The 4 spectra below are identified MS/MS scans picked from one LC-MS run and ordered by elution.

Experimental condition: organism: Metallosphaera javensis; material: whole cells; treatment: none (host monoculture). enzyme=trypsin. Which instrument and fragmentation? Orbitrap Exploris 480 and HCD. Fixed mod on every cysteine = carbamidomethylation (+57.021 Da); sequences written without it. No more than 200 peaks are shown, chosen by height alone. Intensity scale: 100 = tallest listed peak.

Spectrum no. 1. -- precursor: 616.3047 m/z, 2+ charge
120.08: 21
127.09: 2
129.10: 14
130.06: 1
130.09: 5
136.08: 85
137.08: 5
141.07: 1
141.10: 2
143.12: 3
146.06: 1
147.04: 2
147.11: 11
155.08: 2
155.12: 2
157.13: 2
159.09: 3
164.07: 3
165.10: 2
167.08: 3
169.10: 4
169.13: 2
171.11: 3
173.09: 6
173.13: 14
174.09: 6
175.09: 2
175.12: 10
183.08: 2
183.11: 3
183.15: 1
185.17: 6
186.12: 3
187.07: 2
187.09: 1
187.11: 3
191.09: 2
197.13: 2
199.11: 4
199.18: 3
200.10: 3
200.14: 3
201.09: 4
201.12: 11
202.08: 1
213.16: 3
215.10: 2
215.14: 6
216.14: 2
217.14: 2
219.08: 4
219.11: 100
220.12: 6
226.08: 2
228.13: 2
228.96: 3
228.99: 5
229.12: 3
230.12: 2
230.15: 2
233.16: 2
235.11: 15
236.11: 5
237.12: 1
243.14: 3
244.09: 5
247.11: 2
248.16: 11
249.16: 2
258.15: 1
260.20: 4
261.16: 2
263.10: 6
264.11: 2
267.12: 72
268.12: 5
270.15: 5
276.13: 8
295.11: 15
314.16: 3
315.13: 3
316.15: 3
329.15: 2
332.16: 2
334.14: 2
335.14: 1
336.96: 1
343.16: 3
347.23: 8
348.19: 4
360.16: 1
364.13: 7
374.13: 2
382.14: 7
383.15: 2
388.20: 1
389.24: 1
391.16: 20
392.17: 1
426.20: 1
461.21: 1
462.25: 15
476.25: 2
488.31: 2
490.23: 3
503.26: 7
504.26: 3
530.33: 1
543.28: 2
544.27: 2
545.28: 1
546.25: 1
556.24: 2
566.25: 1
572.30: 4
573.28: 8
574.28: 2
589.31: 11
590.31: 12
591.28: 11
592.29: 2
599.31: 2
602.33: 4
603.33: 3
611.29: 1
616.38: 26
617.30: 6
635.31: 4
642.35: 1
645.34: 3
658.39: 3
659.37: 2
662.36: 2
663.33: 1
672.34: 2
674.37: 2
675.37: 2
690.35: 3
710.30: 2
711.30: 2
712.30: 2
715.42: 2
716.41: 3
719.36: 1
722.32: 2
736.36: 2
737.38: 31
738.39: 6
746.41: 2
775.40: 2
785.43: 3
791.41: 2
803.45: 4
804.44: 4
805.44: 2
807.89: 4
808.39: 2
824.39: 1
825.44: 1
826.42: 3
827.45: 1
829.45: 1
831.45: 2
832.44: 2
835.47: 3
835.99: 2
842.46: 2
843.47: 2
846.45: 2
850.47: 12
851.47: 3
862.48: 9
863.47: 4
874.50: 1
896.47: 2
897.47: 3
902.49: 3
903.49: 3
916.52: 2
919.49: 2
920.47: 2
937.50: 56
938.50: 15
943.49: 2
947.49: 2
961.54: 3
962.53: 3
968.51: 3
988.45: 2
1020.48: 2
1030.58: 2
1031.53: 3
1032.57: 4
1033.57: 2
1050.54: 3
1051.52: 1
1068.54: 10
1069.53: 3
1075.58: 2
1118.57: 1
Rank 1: YMSLFQDVTK
Reliability: 99%
Other possibilities: none found
Chemical formula: C56H86N12O17S
Intensity explained: 49%
Labelled peaks:
| m/z | ion |
|---|---|
| 120.08 | imm F |
| 129.10 | y1-H2O+ |
| 130.09 | y1-NH3+ |
| 136.08 | imm Y |
| 137.08 | imm Y 13C |
| 147.11 | y1+ |
| 173.13 | int(SL-CO) |
| 183.11 | int(SL-H2O) |
| 187.11 | int(DV-CO) |
| 201.12 | int(SL) |
| 215.10 | int(DV) |
| 230.15 | y2-H2O+ |
| 233.16 | int(LF-CO) |
| 244.09 | int(QD) |
| 248.16 | y2+ |
| 249.16 | y2+ 13C |
| 261.16 | int(LF) |
| 267.12 | a2+ |
| 268.12 | a2+ 13C |
| 276.13 | int(FQ) |
| 295.11 | b2+ |
| 314.16 | int(MSL-H2O) |
| 316.15 | int(DVT) |
| 332.16 | int(MSL) |
| 343.16 | int(QDV) |
| 347.23 | y3+ |
| 348.19 | int(SLF) |
| 364.13 | b3-H2O+ |
| 382.14 | b3+ |
| 383.15 | b3+ 13C |
| 391.16 | int(FQD) |
| 462.25 | y4+ |
| 476.25 | int(SLFQ) |
| 490.23 | int(FQDV) |
| 572.30 | y5-H2O+ |
| 590.31 | y5+ |
| 737.38 | y6+ |
| 738.39 | y6+ 13C |
| 850.47 | y7+ |
| 851.47 | y7+ 13C |
| 919.49 | y8-H2O+ |
| 920.47 | y8-NH3+ |
| 937.50 | y8+ |
| 938.50 | y8+ 13C |
| 1050.54 | y9-H2O+ |
| 1051.52 | y9-NH3+ |
| 1068.54 | y9+ |

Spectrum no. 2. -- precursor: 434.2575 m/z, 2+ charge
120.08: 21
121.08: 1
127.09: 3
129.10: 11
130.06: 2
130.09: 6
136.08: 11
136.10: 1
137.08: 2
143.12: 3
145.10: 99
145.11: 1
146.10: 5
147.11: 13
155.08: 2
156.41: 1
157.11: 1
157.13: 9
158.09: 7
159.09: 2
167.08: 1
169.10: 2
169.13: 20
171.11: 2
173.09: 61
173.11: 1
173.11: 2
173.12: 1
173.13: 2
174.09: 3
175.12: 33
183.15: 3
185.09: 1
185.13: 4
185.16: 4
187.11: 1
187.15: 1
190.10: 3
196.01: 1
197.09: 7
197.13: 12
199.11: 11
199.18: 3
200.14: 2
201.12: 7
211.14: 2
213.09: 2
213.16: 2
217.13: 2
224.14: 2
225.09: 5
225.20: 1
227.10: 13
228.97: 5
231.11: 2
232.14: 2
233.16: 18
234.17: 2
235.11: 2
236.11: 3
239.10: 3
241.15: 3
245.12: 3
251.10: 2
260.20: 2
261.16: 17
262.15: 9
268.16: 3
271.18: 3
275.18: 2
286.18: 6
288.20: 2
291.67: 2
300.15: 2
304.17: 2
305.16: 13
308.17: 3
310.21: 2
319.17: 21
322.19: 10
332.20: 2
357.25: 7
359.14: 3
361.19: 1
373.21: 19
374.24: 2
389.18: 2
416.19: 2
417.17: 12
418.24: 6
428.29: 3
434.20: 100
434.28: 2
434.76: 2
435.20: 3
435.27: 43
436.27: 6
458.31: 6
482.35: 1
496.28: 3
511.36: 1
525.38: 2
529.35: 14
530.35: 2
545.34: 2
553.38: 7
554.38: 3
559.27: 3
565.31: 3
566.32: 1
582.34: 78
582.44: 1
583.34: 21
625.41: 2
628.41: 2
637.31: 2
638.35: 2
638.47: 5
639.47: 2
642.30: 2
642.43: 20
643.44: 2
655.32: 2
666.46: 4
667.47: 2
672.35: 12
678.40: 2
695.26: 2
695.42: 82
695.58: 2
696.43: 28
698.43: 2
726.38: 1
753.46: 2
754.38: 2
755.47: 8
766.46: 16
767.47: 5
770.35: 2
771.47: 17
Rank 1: TALFLFR
Reliability: 95%
Other possibilities: none found
Chemical formula: C43H66N10O9
Intensity explained: 49%
Labelled peaks:
| m/z | ion |
|---|---|
| 120.08 | imm F |
| 121.08 | imm F 13C |
| 145.10 | a2+ |
| 146.10 | a2+ 13C |
| 155.08 | b2-H2O+ |
| 157.11 | y1-H2O+ |
| 157.13 | int(AL-CO) |
| 158.09 | y1-NH3+ |
| 173.09 | b2+ |
| 175.12 | y1+ |
| 185.13 | int(AL) |
| 233.16 | int(LF-CO) |
| 234.17 | int(LF-CO) 13C |
| 261.16 | int(LF) |
| 268.16 | b3-H2O+ |
| 286.18 | b3+ |
| 291.67 | y4++ |
| 305.16 | y2-NH3+ |
| 322.19 | y2+ |
| 332.20 | int(ALF) |
| 374.24 | int(LFL) |
| 418.24 | y3-NH3+ |
| 565.31 | y4-NH3+ |
| 566.32 | y4-NH3+ 13C |
| 582.34 | y4+ |
| 583.34 | y4+ 13C |
| 678.40 | y5-NH3+ |
| 695.42 | y5+ |
| 696.43 | y5+ 13C |
| 766.46 | y6+ |
| 767.47 | y6+ 13C |

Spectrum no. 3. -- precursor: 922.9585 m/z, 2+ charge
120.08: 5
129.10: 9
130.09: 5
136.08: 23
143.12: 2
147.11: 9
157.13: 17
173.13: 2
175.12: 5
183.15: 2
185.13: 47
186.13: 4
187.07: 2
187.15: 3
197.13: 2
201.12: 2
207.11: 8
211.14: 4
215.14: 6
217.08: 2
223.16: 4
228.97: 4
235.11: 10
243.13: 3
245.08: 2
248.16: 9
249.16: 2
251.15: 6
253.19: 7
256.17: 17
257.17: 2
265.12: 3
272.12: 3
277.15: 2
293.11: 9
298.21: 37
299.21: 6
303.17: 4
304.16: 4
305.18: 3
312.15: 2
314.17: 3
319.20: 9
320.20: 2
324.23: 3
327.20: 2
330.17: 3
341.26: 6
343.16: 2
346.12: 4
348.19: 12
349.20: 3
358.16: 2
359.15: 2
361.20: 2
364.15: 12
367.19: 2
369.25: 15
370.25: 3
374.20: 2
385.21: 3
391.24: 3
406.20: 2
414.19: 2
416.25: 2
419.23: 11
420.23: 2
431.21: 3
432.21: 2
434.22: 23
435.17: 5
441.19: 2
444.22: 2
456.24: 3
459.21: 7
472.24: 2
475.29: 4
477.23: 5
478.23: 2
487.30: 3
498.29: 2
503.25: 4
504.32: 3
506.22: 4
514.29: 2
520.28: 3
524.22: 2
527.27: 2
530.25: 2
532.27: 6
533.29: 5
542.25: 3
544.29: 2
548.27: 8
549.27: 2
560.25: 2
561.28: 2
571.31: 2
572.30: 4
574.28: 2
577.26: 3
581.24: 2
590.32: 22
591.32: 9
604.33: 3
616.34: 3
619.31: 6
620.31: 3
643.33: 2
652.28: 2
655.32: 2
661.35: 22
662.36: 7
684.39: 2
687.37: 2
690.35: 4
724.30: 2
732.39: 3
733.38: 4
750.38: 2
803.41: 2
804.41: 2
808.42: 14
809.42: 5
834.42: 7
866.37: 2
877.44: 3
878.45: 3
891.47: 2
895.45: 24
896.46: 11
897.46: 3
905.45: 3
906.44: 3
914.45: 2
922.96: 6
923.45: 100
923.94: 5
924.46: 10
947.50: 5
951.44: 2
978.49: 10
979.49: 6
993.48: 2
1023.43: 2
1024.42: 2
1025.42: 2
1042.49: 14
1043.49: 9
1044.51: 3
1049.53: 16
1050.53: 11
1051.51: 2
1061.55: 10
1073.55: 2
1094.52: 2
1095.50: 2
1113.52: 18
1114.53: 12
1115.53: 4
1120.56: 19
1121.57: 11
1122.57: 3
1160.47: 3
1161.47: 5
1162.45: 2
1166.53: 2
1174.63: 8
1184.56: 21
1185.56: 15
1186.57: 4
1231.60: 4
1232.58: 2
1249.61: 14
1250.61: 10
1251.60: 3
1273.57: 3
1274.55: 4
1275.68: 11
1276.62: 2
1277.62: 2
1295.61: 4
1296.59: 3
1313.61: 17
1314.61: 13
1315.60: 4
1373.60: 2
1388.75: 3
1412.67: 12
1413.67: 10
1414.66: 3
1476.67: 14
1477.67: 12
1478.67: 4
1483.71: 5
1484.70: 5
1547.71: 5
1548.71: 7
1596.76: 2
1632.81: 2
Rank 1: LALAYEAAM(+15.99)SFAGVDATK
Reliability: 99%
Other possibilities: none found
Chemical formula: C82H129N19O27S
Intensity explained: 62%
Labelled peaks:
| m/z | ion |
|---|---|
| 120.08 | imm F |
| 129.10 | y1-H2O+ |
| 130.09 | y1-NH3+ |
| 136.08 | imm Y |
| 147.11 | y1+ |
| 157.13 | a2+ |
| 185.13 | b2+ |
| 186.13 | b2+ 13C |
| 187.07 | int(DA) |
| 207.11 | int(AY-CO) |
| 235.11 | int(AY) |
| 248.16 | y2+ |
| 249.16 | y2+ 13C |
| 256.17 | int(ALA) |
| 257.17 | int(ALA) 13C |
| 265.12 | int(YE-CO) |
| 272.12 | int(EAA) |
| 293.11 | int(YE) |
| 298.21 | b3+ |
| 299.21 | b3+ 13C |
| 319.20 | y3+ |
| 320.20 | y3+ 13C |
| 341.26 | a4+ |
| 343.16 | int(AGVD) |
| 348.19 | int(LAY) |
| 349.20 | int(LAY) 13C |
| 364.15 | int(AYE) |
| 369.25 | b4+ |
| 370.25 | b4+ 13C |
| 419.23 | int(ALAY) |
| 420.23 | int(ALAY) 13C |
| 434.22 | y4+ |
| 477.23 | int(LAYE) |
| 533.29 | y5+ |
| 572.30 | y6-H2O+ |
| 590.32 | y6+ |
| 591.32 | y6+ 13C |
| 661.35 | b6+ |
| 662.36 | b6+ 13C |
| 732.39 | b7+ |
| 808.42 | y8+ |
| 809.42 | y8+ 13C |
| 877.44 | y9-H2O+ |
| 878.45 | y9-H2O+ 13C |
| 895.45 | y9+ |
| 896.46 | y9+ 13C |
| 897.46 | y9+ 13C2 |
| 914.45 | precursor-NH3++ |
| 922.96 | precursor++ |
| 978.49 | y10-CH4SO+ |
| 979.49 | y10-CH4SO+ 13C |
| 1042.49 | y10+ |
| 1043.49 | y10+ 13C |
| 1049.53 | y11-CH4SO+ |
| 1050.53 | y11-CH4SO+ 13C |
| 1113.52 | y11+ |
| 1114.53 | y11+ 13C |
| 1115.53 | y11+ 13C2 |
| 1120.56 | y12-CH4SO+ |
| 1121.57 | y12-CH4SO+ 13C |
| 1122.57 | y12-CH4SO+ 13C2 |
| 1184.56 | b11+ |
| 1185.56 | b11+ 13C |
| 1186.57 | b11+ 13C2 |
| 1249.61 | y13-CH4SO+ |
| 1250.61 | y13-CH4SO+ 13C |
| 1295.61 | y13-H2O+ |
| 1296.59 | y13-NH3+ |
| 1313.61 | y13+ |
| 1314.61 | y13+ 13C |
| 1412.67 | y14-CH4SO+ |
| 1413.67 | y14-CH4SO+ 13C |
| 1414.66 | y14-CH4SO+ 13C2 |
| 1476.67 | y14+ |
| 1477.67 | y14+ 13C |
| 1478.67 | y14+ 13C2 |
| 1483.71 | y15-CH4SO+ |
| 1547.71 | y15+ |
| 1548.71 | y15+ 13C |

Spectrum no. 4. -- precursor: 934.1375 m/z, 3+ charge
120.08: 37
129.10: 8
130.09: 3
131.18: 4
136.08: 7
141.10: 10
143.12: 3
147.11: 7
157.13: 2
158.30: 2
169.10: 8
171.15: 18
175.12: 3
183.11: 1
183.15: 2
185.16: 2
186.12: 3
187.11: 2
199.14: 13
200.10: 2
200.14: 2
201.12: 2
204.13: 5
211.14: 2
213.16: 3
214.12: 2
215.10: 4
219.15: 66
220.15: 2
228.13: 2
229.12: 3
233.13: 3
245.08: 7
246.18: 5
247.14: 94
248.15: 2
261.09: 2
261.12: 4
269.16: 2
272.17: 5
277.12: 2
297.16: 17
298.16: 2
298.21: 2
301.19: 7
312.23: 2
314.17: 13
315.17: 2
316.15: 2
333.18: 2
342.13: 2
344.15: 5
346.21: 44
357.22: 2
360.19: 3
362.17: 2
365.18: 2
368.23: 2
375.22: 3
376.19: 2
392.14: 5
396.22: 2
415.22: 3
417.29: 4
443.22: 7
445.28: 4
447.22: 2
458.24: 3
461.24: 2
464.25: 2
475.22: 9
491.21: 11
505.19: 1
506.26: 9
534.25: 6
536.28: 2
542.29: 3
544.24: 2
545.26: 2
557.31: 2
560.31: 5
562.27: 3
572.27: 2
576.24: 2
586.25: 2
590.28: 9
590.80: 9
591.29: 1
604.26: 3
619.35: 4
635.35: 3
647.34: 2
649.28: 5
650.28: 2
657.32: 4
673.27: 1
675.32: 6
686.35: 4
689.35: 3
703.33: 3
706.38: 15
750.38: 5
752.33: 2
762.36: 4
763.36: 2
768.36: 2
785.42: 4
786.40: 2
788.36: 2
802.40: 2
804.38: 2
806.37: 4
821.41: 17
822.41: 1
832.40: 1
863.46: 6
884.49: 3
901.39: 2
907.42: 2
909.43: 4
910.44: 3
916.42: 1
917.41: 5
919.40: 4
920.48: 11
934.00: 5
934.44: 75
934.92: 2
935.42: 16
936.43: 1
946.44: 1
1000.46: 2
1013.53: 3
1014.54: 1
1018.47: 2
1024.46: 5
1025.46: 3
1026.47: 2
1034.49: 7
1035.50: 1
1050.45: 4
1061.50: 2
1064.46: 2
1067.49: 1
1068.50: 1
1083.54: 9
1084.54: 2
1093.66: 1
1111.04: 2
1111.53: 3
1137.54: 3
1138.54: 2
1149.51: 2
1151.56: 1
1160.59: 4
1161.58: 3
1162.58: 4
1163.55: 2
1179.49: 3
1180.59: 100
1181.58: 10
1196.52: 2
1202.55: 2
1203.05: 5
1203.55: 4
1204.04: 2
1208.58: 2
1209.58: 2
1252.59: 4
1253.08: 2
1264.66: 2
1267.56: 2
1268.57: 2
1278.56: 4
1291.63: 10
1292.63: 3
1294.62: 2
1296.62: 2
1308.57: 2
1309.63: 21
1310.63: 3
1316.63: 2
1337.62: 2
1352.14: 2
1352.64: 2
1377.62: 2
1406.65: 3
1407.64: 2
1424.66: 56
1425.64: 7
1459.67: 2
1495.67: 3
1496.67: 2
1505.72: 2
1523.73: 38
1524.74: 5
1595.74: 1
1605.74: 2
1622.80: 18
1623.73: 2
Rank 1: VNGPLVVAEGMKDAQMFEVVEVGEPR
Reliability: 90%
Other possibilities: none found
Chemical formula: C122H198N32O39S2
Intensity explained: 9%
Labelled peaks:
| m/z | ion |
|---|---|
| 120.08 | imm F |
| 175.12 | y1+ |
| 186.12 | a2+ |
| 214.12 | b2+ |
| 272.17 | y2+ |
| 458.24 | y4+ |
| 464.25 | b5-NH3+ |
| 557.31 | y5+ |
| 686.35 | y6+ |
| 785.42 | y7+ |
| 884.49 | y8+ |
| 1013.53 | y9+ |
| 1014.54 | y9+ 13C |
| 1061.50 | y19++ |
| 1111.04 | y20++ |
| 1151.56 | y21-H2O++ |
| 1160.59 | y10+ |
| 1291.63 | y11+ |
| 1292.63 | y11+ 13C |
| 1605.74 | y14+ |
| 1622.80 | b16-H2O+ |